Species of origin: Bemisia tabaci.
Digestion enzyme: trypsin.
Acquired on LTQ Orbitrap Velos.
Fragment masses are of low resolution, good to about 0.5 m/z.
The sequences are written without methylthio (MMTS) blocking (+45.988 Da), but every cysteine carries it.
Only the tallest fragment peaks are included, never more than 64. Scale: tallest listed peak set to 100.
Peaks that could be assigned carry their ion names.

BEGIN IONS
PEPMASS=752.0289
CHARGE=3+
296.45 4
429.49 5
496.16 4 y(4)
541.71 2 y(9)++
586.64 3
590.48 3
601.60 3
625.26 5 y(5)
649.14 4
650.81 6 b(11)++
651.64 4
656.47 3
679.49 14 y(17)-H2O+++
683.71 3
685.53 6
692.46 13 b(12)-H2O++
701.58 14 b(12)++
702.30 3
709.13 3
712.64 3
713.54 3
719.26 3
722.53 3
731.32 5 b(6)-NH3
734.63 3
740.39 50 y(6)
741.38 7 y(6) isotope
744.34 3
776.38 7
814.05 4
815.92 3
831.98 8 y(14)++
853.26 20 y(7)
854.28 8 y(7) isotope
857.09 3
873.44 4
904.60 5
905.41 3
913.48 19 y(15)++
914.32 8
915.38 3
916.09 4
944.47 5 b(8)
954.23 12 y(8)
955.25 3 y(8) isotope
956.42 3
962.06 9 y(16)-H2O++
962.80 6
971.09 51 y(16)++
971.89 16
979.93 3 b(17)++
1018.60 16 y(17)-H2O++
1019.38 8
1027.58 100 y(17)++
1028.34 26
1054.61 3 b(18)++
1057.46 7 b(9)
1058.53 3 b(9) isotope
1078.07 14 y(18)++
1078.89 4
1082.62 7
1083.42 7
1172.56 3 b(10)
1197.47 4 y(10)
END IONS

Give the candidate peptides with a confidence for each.
#1 VTIDYRPVIDQTLDEAECK [99%]

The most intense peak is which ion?
The peak at m/z 1027.58 is y(17)++: the last 17 residues (IDYRPVIDQTLDEAECK), charge 2+.

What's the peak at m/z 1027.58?
It is y(17)++ at m/z 1027.58: the last 17 residues (IDYRPVIDQTLDEAECK), charge 2+.